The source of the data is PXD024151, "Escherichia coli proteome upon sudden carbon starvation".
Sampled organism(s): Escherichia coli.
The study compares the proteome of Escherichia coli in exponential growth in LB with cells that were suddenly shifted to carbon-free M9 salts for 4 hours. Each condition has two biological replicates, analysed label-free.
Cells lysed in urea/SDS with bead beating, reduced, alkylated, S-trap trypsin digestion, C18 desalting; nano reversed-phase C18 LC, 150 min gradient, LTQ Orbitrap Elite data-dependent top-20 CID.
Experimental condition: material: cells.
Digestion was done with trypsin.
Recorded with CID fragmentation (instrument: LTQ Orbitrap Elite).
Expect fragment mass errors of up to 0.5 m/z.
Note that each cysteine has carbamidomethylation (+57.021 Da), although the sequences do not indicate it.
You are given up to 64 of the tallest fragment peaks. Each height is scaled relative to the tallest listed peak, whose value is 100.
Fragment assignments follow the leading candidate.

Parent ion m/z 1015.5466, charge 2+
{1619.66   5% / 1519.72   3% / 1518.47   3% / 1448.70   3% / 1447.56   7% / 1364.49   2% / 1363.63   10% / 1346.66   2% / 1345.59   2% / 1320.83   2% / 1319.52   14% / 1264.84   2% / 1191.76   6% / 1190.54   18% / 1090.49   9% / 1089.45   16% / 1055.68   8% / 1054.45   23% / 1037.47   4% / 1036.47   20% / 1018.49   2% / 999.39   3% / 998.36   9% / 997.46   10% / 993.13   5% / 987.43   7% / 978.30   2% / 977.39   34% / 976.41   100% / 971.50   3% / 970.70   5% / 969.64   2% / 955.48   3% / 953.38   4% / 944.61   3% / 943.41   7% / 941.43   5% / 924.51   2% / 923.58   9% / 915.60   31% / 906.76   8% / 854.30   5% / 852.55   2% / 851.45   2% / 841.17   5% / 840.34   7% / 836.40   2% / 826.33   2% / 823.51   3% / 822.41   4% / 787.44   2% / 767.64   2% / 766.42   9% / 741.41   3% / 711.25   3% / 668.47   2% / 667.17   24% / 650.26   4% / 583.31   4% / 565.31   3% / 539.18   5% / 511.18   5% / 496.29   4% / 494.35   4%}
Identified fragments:
539.18 → y4
565.31 → b6-18
583.31 → b6
667.17 → y5
711.25 → b7
766.42 → y6
822.41 → b8-18
840.34 → b8
915.60 → y16(2+)
941.43 → b9
976.41 → y8
977.39 → y8+i
1036.47 → b10-18
1054.45 → b10
1089.45 → y9
1090.49 → y9+i
1190.54 → y10
1319.52 → y11
1345.59 → b13-18
1346.66 → b13-17
1363.63 → b13
1364.49 → b13+i
1447.56 → y12
1448.70 → y12+i
1619.66 → y14
Proposed peptide: VTPLTAQETLPLVQCFGR (almost certain)
Chemical formula: C90H148N24O27S
Cleavages seen: 10 of 17
Species: Escherichia coli
Precursor neutral mass: 2029.079 Da
Stretches of unproven order: V1-T2, P3-L4, T5-A6, P11-L12, C15-R18